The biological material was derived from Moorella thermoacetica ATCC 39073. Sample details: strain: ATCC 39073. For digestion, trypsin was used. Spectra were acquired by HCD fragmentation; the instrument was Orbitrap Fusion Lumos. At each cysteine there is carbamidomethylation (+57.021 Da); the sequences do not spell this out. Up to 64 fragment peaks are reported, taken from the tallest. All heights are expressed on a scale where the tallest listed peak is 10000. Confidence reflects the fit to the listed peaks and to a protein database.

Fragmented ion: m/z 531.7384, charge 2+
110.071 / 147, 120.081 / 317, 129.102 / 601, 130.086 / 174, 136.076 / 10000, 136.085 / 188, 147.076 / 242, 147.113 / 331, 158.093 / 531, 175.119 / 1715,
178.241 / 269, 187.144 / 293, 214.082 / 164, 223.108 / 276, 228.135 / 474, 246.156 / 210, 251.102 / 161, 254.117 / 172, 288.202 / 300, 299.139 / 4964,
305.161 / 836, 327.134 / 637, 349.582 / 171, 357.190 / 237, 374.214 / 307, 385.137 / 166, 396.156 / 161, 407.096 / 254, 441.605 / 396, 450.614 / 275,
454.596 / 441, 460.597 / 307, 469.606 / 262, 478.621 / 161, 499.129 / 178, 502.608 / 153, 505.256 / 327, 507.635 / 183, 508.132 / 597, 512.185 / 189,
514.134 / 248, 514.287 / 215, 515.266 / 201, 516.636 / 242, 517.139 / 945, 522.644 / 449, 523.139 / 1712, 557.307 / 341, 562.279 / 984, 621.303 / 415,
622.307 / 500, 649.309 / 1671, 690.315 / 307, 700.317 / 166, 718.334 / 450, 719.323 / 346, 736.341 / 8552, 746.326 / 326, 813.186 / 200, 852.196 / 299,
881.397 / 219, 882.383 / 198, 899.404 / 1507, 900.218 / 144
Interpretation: YYSSGMQAR
How sure: high, 99%
Modifications: none
Formula: C45H67N13O15S
Precursor error: +2.1 ppm
Intensity explained: 68%
Protein match: Teichoic acids export ATP-binding protein TagH (tagH, A0A1J5JMI5)
Protein positions: 148-156
Protein's organism: Neomoorella thermoacetica
Order not fixed by the main ion series: none
Marked peaks:
  175.12 y1
  246.16 y2
  374.21 y3
  505.26 y4
  562.28 y5
  649.31 y6
  736.34 y7
  899.40 y8
  327.13 b2
  158.09 y1-NH3
  357.19 y3-NH3
  718.33 y7-H2O
  881.40 y8-H2O
  882.38 y8-NH3
  396.16 b3-H2O
  299.14 a2
  223.11 int YS-CO
  251.10 int YS
  136.08 Imm-Y